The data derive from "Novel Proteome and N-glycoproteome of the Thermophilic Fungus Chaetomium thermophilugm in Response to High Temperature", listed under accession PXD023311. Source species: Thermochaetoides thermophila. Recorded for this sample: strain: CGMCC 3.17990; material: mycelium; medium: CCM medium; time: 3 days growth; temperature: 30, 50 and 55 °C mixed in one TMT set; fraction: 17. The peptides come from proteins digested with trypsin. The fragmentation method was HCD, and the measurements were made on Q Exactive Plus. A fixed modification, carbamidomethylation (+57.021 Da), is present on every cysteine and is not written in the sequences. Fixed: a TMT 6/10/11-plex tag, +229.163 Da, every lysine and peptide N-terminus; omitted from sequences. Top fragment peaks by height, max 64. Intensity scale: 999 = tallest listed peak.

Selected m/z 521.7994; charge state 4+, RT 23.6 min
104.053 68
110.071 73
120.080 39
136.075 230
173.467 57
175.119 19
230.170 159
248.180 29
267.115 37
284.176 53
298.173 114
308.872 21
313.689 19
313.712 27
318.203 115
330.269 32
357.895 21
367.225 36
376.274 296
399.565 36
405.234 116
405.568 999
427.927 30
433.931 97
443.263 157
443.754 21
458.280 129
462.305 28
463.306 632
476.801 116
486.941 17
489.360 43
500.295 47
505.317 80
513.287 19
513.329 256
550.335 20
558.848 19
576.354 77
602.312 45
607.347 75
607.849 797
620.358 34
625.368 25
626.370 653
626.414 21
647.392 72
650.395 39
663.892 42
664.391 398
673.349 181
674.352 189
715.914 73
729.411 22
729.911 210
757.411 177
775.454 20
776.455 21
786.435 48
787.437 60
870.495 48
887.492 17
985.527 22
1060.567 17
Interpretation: LDHKFDLMYSK (0.99)
Modifications: only the fixed ones
Theoretical neutral mass: 2083.1745 Da
Precursor mass error: -2.9 ppm
Bond coverage: 9 of 10
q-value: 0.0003
Protein: Tubulin alpha chain (CTHT_0073290, G0SHT4)
Protein positions: 397-407
Taxon: Chaetomium thermophilum
Measured neutral mass: 2083.168 Da
Labelled peaks: 104.053 = imm(M), 110.071 = imm(H), 120.080 = imm(F), 136.075 = imm(Y), 230.170 = intact tag, 298.173 = b3^2+, 313.689 = y3^2+, 318.203 = b4^3+, 367.225 = b5^3+, 376.274 = y1, 405.568 = b6^3+, 443.263 = b7^3+, 458.280 = b2, 463.306 = y2, 476.801 = b4^2+, 486.941 = b8^3+, 550.335 = b5^2+, 607.849 = b6^2+, 620.358 = KFD internal, 626.370 = y3, 664.391 = b7^2+, 729.911 = b8^2+, 757.411 = y4, 870.495 = y5, 985.527 = y6